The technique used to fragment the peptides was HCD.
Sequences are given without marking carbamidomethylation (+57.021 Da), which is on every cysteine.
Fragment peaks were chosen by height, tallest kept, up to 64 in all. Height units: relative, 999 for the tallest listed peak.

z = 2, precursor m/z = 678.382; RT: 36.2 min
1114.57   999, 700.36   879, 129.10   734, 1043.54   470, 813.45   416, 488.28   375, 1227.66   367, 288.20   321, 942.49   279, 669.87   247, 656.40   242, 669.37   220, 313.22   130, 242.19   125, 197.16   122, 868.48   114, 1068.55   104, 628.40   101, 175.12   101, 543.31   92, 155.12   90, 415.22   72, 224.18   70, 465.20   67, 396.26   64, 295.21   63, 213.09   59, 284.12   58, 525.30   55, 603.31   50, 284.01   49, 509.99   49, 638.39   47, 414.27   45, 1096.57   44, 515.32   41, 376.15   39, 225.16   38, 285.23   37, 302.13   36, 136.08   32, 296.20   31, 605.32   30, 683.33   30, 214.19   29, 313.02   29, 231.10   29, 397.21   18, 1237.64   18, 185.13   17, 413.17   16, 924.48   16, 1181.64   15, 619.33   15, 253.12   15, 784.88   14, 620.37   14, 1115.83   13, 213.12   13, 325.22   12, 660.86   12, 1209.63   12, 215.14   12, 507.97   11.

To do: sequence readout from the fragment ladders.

A neutral mass of 1354.749 Da follows from the precursor at m/z 678.382 with charge 2+.

Stepping through the y ions from the C-terminus, beginning from water plus a proton (19.018):
y1 175.12: +156.10 = R
y2 288.20: +113.08 = L/I
y4 488.28: +200.08 = a gap that could be A + E
y5 603.31: +115.03 = D
y6 700.36: +97.05 = P
y7 813.45: +113.09 = L/I
y8 942.49: +129.04 = E
y9 1043.54: +101.05 = T
y10 1114.57: +71.03 = A
y11 1227.66: +113.09 = L/I
Intact peptide (MH+) less the final y ion: 128.10 = K

b series, read from the N-terminus, starting from a proton (1.007):
b2 242.19: +241.18 = a gap that could be K + L/I
b3 313.22: +71.03 = A
b4 414.27: +101.05 = T
b5 543.31: +129.04 = E
b6 656.40: +113.09 = L/I
b8 868.48: +212.08 = a gap that could be D + P
b10 1068.55: +200.07 = a gap that could be A + E
b11 1181.64: +113.09 = L/I
Last b -> MH+ - H2O (whole peptide): 156.11 = R

Combined: KLATELPD<200.07>LR. These steps give only the mass of each gap. Mass does not tell L from I, so L stands for either.

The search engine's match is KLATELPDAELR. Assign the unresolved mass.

200.07: AE, 200.080 by calculation
The peptide's calculated mass is 1354.746 Da.

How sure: very strong
Assignments: [(175.12, "y(1)"), (288.20, "y(2)"), (488.28, "y(4)"), (603.31, "y(5)"), (700.36, "y(6)"), (813.45, "y(7)"), (942.49, "y(8)"), (1043.54, "y(9)"), (1114.57, "y(10)"), (1227.66, "y(11)"), (242.19, "b(2)"), (313.22, "b(3)"), (414.27, "b(4)"), (543.31, "b(5)"), (656.40, "b(6)"), (868.48, "b(8)"), (1068.55, "b(10)"), (1181.64, "b(11)"), (683.33, "y(6)-NH3"), (924.48, "y(8)-H2O"), (1096.57, "y(10)-H2O"), (605.32, "y(11)-H2O++"), (224.18, "b(2)-H2O"), (225.16, "b(2)-NH3"), (295.21, "b(3)-H2O"), (296.20, "b(3)-NH3"), (396.26, "b(4)-H2O"), (525.30, "b(5)-H2O"), (638.39, "b(6)-H2O"), (214.19, "a(2)"), (285.23, "a(3)"), (515.32, "a(5)"), (628.40, "a(6)"), (669.37, "prec-H2O++"), (185.13, "LA internal"), (213.09, "PD internal"), (231.10, "TE internal"), (284.12, "PDA internal"), (302.13, "ATE internal"), (397.21, "LPDA internal"), (413.17, "PDAE internal"), (415.22, "LATE internal"), (669.87, "prec-H2O++ M+1")]